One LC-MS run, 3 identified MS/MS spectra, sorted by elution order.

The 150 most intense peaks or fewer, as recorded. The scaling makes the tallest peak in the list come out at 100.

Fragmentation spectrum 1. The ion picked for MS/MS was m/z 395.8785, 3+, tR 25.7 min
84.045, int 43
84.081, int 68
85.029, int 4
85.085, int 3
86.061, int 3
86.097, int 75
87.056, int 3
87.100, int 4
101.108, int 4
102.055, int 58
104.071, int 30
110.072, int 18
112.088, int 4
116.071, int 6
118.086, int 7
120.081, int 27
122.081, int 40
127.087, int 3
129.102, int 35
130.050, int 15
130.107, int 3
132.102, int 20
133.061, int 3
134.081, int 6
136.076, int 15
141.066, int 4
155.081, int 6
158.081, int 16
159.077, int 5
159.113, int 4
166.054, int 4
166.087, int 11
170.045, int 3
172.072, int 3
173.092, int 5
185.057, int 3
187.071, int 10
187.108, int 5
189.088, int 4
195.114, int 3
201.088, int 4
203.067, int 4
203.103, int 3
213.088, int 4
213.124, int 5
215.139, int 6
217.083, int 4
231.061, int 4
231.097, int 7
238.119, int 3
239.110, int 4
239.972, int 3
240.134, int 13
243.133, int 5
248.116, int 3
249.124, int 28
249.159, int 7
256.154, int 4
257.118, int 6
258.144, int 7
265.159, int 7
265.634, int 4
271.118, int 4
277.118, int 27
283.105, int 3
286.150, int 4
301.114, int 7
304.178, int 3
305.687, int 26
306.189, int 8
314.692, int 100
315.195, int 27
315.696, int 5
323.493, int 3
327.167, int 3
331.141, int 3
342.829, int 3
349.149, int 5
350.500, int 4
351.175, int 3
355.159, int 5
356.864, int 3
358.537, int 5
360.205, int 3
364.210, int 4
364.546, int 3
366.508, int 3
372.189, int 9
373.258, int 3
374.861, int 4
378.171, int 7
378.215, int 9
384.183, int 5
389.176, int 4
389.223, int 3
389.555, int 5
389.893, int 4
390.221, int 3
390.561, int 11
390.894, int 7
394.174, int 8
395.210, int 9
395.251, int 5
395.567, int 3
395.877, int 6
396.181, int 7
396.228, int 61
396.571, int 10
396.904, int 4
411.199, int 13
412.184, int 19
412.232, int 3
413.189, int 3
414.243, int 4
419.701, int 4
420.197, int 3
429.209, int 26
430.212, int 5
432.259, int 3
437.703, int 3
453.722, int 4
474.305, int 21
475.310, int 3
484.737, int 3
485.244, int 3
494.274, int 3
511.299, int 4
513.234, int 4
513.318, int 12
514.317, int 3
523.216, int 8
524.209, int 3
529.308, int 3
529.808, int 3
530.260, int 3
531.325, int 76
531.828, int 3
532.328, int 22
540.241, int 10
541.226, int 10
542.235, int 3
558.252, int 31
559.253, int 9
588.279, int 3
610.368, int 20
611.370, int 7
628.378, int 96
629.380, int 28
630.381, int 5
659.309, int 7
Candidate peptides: {"KENGEPGTRVV": "high, 99%"}
Stretches of unproven order: K1-E2
Peaks accounted for: 84.05 is immonium E-H2O | 84.08 is immonium K-NH3 | 85.09 is immonium K-NH3 M+1 | 87.06 is immonium N | 101.11 is a1+ | 102.06 is immonium E | 112.09 is immonium R-NH3 | 118.09 is y1+ | 240.13 is b2-H2O+ | 258.14 is b2+ | 271.12 is b5-NH3++ | 283.11 is internal-ENG-H2O | 301.11 is internal-ENG | 305.69 is y6-H2O++ | 306.19 is y6-H2O++ M+1 | 314.69 is y6++ | 315.20 is y6++ M+1 | 315.70 is y6++ M+2 | 355.16 is b3-NH3+ | 372.19 is b3+ | 373.26 is y3+ | 395.88 is p+++ | 411.20 is b4-H2O+ | 412.18 is b4-NH3+ | 412.23 is internal-PGTR | 413.19 is b4-NH3+ M+1 | 414.24 is internal-GTRV | 429.21 is b4+ | 430.21 is b4+ M+1 | 474.31 is y4+ | 475.31 is y4+ M+1 | 485.24 is b9++ | 511.30 is internal-PGTRV | 513.32 is y5-H2O+ | 514.32 is y5-H2O+ M+1 | 530.26 is a5+ | 531.33 is y5+ | 532.33 is y5+ M+1 | 540.24 is b5-H2O+ | 541.23 is b5-NH3+ | 558.25 is b5+ | 559.25 is b5+ M+1 | 610.37 is y6-H2O+ | 611.37 is y6-H2O+ M+1 | 628.38 is y6+ | 629.38 is y6+ M+1 | 630.38 is y6+ M+2

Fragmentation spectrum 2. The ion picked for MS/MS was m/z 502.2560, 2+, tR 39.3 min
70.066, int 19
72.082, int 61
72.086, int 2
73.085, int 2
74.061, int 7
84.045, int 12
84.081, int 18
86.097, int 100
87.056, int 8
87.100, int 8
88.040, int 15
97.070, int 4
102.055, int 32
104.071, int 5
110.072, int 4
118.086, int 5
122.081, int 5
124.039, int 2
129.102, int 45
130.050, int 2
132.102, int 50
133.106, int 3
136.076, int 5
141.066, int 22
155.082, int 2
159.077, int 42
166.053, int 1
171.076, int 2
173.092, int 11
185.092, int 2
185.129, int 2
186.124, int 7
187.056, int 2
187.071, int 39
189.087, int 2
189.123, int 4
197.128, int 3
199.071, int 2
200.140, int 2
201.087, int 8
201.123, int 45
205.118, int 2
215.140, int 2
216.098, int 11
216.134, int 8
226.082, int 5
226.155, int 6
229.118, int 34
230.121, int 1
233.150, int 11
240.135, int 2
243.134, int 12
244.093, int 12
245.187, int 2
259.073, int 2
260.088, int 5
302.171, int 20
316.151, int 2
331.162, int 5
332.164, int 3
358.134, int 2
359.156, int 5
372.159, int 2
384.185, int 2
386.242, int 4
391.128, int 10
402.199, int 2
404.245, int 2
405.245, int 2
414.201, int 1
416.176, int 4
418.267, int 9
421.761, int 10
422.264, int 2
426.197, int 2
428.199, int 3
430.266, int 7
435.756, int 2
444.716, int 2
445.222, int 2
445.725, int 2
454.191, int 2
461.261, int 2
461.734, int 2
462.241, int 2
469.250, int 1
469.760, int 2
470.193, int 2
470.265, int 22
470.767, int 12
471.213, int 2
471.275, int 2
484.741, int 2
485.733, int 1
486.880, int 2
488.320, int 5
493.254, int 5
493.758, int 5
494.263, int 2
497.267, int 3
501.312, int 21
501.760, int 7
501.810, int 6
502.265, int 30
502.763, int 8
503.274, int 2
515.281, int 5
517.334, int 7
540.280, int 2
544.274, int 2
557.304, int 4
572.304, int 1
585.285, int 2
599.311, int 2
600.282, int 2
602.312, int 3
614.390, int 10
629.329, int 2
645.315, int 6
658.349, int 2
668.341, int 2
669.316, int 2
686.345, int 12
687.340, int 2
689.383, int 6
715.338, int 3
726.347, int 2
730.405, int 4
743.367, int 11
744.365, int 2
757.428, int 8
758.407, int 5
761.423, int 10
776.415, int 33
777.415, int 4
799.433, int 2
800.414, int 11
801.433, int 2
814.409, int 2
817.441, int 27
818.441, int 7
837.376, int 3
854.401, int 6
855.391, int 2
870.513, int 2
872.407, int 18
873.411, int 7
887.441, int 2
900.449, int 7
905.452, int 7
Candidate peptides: {"GESKLGGNEI": "fairly high, 90%", "GESKLGNGEI": "very low, 5%"}
The peaks leave doubt about the order of one residue pair.
Stretches of unproven order: G1-E2
Peaks accounted for, assuming the first: 84.05 is immonium E-H2O | 84.08 is immonium K-NH3 | 86.10 is immonium L/I | 87.06 is immonium N | 87.10 is immonium L/I M+1 | 102.06 is immonium E | 132.10 is y1+ | 133.11 is y1+ M+1 | 159.08 is a2+ | 187.07 is b2+ | 243.13 is y2-H2O+ | 358.13 is internal-GGNE | 384.19 is b4-H2O+ | 386.24 is internal-SKLG | 402.20 is b4+ | 414.20 is y4-H2O+ | 428.20 is b9-NH3++ | 471.21 is y5-H2O+ | 493.25 is p-H2O++ | 493.76 is p-H2O++ M+1 | 494.26 is p-H2O++ M+2 | 497.27 is b5-H2O+ | 515.28 is b5+ | 572.30 is b6+ | 585.29 is y6-NH3+ | 602.31 is y6+ | 629.33 is b7+ | 726.35 is b8-NH3+ | 730.41 is y7+ | 743.37 is b8+ | 744.37 is b8+ M+1 | 799.43 is y8-H2O+ | 800.41 is y8-NH3+ | 817.44 is y8+ | 818.44 is y8+ M+1 | 854.40 is b9-H2O+ | 855.39 is b9-NH3+ | 872.41 is b9+ | 873.41 is b9+ M+1

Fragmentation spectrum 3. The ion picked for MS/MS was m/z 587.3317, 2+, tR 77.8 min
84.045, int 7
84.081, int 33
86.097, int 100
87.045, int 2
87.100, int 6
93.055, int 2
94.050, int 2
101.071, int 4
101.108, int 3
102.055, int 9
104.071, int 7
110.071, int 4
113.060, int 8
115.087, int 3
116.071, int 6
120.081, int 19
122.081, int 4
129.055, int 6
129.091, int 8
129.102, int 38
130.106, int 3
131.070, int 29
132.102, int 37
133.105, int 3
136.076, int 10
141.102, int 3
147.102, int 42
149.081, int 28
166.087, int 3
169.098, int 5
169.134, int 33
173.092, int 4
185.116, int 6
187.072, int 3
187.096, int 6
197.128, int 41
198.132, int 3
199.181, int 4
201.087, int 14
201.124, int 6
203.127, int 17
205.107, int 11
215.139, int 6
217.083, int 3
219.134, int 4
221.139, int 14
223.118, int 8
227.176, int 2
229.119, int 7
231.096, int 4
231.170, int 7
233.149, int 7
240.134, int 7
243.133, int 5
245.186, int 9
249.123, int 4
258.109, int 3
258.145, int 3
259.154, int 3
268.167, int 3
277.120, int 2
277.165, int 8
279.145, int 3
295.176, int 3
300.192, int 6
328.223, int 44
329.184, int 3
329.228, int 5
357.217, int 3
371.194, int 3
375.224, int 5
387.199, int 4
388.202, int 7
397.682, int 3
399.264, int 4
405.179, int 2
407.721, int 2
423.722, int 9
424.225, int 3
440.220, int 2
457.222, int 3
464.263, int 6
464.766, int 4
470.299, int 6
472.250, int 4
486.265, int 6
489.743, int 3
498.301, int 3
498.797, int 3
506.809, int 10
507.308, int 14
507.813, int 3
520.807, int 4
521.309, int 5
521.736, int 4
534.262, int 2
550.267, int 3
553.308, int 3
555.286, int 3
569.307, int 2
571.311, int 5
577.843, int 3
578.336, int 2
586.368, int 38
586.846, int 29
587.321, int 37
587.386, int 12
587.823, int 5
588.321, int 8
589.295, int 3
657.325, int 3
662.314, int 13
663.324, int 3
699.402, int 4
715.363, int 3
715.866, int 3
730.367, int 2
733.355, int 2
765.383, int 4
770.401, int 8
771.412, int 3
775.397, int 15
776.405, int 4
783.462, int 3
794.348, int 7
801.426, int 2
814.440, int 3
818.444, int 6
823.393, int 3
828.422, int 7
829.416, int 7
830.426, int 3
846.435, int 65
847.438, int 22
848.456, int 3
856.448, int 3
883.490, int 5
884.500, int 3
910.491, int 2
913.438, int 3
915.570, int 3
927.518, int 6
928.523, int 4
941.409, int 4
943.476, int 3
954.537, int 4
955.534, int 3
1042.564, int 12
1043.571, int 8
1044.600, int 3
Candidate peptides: {"KEFEQLAPVL": "high, 99%"}
Stretches of unproven order: K1-E2, F3-Q5
Peaks accounted for: 84.05 is immonium E-H2O | 84.08 is immonium K-NH3 | 86.10 is immonium L/I | 87.10 is immonium L/I M+1 | 101.07 is immonium Q | 101.11 is a1+ | 102.06 is immonium E | 120.08 is immonium F | 132.10 is y1+ | 133.11 is y1+ M+1 | 231.17 is y2+ | 240.13 is b2-H2O+ | 258.15 is b2+ | 268.17 is internal-APV | 328.22 is y3+ | 329.23 is y3+ M+1 | 371.19 is internal-EQL | 387.20 is b3-H2O+ | 388.20 is b6++ | 399.26 is y4+ | 405.18 is internal-FEQ | 423.72 is b7++ | 424.23 is b7++ M+1 | 472.25 is b8++ | 662.31 is b5+ | 775.40 is b6+ | 776.41 is b6+ M+1 | 818.44 is a7+ | 828.42 is b7-H2O+ | 829.42 is b7-NH3+ | 830.43 is b7-NH3+ M+1 | 846.44 is b7+ | 847.44 is b7+ M+1 | 1042.56 is b9+ | 1043.57 is b9+ M+1
Likely co-fragmented peptide: KEAELKDLLL (2+), giving 245.19 is y2+ | 329.18 is b3+ | 571.31 is b5+ | 699.40 is b6+ | 927.52 is b8+

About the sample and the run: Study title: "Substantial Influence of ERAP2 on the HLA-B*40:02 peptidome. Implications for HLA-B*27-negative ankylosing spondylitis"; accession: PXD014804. The origin of the sample is Homo sapiens. Take into account that no protease digestion was applied to these peptides. Which instrument and fragmentation? Q Exactive and HCD.